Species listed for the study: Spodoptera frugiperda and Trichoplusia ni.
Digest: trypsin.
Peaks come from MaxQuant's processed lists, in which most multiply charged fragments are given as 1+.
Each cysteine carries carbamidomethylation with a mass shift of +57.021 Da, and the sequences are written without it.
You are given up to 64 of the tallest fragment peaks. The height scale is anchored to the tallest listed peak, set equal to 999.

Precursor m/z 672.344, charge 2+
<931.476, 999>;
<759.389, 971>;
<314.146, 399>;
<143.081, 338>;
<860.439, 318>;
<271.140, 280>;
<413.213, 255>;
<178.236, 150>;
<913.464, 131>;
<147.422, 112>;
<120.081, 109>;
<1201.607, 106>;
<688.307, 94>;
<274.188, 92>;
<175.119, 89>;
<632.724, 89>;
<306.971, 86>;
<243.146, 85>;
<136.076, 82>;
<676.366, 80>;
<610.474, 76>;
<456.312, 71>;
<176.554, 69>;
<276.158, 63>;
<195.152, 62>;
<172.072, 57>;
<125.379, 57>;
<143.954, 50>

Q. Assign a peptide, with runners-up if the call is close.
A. (carb)-VGNVATPSEGLEK, good

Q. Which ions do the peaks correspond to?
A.
  931.476 y9
  759.389 y7
  314.146 b3
  143.081 b1
  860.439 y8
  271.140 int(GNV)
  413.213 b4
  913.464 y9-H2O
  1201.607 y12
  276.158 y2
  172.072 int(GN)

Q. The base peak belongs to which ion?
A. What appears at m/z 931.476 is y9, namely the last 9 residues (ATPSEGLEK), charge 1+.

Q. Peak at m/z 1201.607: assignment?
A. The peak at m/z 1201.607 is the ion y12, which here means the last 12 residues (GNVATPSEGLEK), charge 1+.

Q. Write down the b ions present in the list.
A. b1, b3 and b4.

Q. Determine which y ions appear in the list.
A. y2, y7, y8, y9 and y12.